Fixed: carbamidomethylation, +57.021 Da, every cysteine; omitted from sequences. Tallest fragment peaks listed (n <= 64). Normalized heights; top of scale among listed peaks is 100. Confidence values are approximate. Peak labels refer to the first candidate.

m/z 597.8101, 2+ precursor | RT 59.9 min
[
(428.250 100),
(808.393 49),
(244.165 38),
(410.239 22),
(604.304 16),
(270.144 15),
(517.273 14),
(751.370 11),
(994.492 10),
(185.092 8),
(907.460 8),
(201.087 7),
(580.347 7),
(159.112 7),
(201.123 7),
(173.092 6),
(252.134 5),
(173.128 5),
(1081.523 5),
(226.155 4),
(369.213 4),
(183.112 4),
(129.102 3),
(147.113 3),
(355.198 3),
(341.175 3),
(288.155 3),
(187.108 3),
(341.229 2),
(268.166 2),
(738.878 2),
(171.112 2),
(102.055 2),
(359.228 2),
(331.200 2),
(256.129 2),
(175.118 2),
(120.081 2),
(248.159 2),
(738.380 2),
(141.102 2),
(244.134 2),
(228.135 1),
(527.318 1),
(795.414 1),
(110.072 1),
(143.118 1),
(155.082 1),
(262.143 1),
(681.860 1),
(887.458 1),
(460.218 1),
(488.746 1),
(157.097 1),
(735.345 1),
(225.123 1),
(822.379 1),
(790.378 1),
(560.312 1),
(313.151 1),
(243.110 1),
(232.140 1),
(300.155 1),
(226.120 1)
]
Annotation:
m/z 120.081: imm. F
m/z 173.128: a2
m/z 175.118: y1
m/z 183.112: b2-H2O
m/z 201.123: b2
m/z 256.129: int(SPA)
m/z 270.144: b3-H2O
m/z 288.155: b3
m/z 369.213: b4-H2O
m/z 488.746: y10-H2O^2
m/z 517.273: y5
m/z 604.304: y6
m/z 751.370: y7
m/z 790.378: y8-H2O
m/z 808.393: y8
m/z 907.460: y9
m/z 994.492: y10
m/z 1081.523: y11
Interpretation: LSSVGFSPASSR
Reliability: 99%
Matched intensity: 37%
Backbone bonds with an ion: 8 of 11
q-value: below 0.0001
Neutral mass: 1193.606 Da

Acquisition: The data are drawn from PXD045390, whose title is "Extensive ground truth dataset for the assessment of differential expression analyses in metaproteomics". Proteins were cut into peptides with trypsin. Run on Orbitrap Exploris 480, fragmented with HCD.